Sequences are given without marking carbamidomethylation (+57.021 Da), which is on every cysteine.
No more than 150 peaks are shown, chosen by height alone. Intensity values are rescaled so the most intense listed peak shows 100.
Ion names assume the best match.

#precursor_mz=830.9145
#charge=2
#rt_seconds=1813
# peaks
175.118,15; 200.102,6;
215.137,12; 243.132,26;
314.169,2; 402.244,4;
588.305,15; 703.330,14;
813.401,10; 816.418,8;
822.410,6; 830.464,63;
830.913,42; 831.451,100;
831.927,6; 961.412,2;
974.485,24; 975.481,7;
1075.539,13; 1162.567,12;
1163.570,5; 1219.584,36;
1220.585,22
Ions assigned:
- 175.12: y1 +R
- 402.24: y3 +NI
- 588.31: y5 +AD
- 703.33: y6 +N[Deamidated]
- 816.42: y7 +L
- 974.49: y9 +GT
- 1075.54: y10 +T
- 1162.57: y11 +S
- 1219.58: y12 +G
- 243.13: b2 +LE
- 314.17: b3 +A
- 215.14: a2
- 200.10: internal AQ
- 975.48: y9 M+1
- 1163.57: y11 M+1
- 1220.59: y12 M+1
Proposed peptide: LEAQGSTGTLN[Deamidated]ADNIR, secure, 99%
Error: +4.8 ppm | Bond coverage: 11 of 15 | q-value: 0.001 | Order not fixed by the main ion series: L1-E2, G8-T9, A12-D13, N14-I15

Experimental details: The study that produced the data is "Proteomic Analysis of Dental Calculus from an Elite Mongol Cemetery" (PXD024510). Sample conditions: organism: Homo sapiens; material: dental calculus (archaeological); extract: SP3 protein extraction, trypsin digest. Enzymatic digestion was performed using trypsin. The spectra were recorded on Q Exactive.